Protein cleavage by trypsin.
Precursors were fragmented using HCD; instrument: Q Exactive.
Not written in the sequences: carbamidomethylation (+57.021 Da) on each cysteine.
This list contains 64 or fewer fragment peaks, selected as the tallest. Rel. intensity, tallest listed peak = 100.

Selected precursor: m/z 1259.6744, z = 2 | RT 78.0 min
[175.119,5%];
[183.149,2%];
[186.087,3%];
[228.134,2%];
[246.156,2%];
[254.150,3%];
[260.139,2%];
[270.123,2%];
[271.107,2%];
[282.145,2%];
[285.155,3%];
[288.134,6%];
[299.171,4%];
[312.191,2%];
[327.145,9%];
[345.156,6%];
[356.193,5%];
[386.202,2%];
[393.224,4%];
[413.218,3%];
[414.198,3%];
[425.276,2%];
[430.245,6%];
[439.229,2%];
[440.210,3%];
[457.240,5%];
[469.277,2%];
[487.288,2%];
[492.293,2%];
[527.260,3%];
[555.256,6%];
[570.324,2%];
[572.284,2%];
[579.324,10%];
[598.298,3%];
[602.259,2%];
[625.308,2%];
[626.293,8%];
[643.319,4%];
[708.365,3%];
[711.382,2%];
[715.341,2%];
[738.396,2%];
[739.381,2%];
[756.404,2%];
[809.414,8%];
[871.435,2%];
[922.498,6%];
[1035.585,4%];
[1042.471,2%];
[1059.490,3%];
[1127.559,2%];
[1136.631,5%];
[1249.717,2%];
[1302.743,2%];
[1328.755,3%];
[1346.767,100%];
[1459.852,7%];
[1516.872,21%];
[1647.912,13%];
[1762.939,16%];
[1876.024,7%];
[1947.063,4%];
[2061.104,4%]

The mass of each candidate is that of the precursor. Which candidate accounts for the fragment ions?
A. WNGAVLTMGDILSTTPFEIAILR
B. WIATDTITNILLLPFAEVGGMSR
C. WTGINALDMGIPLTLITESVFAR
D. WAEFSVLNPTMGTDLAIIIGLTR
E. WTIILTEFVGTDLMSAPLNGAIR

C: WTGINALDMGIPLTLITESVFAR.

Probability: 99%
Peak annotations:
y1+: 175.119
y2+: 246.156
y3+: 393.224
y4+: 492.293
y5+: 579.324
y6+: 708.365
y7+: 809.414
y8+: 922.498
y9+: 1035.585
y10+: 1136.631
y11+: 1249.717
y12+: 1346.767
y13+: 1459.852
y14+: 1516.872
y15+: 1647.912
y16+: 1762.939
y17+: 1876.024
y18+: 1947.063
y19+: 2061.104
b2+: 288.134
b3+: 345.156
b5+: 572.284
b6+: 643.319
b7+: 756.404
b8+: 871.435
b10+: 1059.490
y12-H2O+: 1328.755
b2-H2O+: 270.123
b3-H2O+: 327.145
b5-NH3+: 555.256
b6-H2O+: 625.308
b6-NH3+: 626.293
b7-H2O+: 738.396
b7-NH3+: 739.381
b10-NH3+: 1042.471
a2+: 260.139
internal NA: 186.087
internal IN: 228.134
internal GIN: 285.155
internal INA: 299.171
internal PLT: 312.191
internal GINA: 356.193
internal TGIN: 386.202
internal NALD: 414.198
internal IPLT: 425.276